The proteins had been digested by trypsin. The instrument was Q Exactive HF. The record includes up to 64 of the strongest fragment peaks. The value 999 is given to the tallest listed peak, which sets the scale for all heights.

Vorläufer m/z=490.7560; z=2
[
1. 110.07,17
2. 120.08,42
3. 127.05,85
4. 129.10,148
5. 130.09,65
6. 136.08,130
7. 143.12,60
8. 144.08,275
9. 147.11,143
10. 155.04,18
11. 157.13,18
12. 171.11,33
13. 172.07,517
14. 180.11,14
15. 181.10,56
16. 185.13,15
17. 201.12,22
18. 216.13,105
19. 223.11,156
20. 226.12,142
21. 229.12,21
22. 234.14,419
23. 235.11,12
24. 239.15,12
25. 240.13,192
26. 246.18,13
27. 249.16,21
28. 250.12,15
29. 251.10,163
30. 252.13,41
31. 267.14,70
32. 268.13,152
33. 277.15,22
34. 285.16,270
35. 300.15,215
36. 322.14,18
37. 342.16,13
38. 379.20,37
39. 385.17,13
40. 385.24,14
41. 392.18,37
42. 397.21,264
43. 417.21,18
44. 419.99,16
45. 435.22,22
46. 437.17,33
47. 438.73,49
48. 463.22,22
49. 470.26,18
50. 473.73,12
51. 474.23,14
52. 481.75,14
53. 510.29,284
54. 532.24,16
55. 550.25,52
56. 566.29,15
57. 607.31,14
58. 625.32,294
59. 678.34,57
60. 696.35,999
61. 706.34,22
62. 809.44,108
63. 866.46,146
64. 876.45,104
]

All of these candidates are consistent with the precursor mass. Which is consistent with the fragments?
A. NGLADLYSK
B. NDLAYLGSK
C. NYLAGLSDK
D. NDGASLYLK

Choose A, NGLADLYSK. Matched b and y ion counts: 10 for A, 3 for B, 2 for C and 2 for D.

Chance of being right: 99%
Labelled peaks: 129.10 = y1-H2O+; 130.09 = y1-NH3+; 136.08 = imm. Y; 143.12 = GL-CO internal; 144.08 = a2+; 147.11 = y1+; 155.04 = b2-NH3+; 157.13 = LA-CO internal; 171.11 = GL internal; 172.07 = b2+; 185.13 = LA internal; 201.12 = DL-CO internal; 216.13 = y2-H2O+; 223.11 = YS-CO internal; 229.12 = DL internal; 234.14 = y2+; 249.16 = LY-CO internal; 251.10 = YS internal; 267.14 = b3-H2O+; 268.13 = b3-NH3+; 277.15 = LY internal; 285.16 = b3+; 300.15 = LAD internal; 379.20 = y3-H2O+; 392.18 = DLY internal; 397.21 = y3+; 463.22 = ADLY internal; 481.75 = precursor-H2O++; 510.29 = y4+; 566.29 = b6-H2O+; 607.31 = y5-H2O+; 625.32 = y5+; 678.34 = y6-H2O+; 696.35 = y6+; 809.44 = y7+; 866.46 = y8+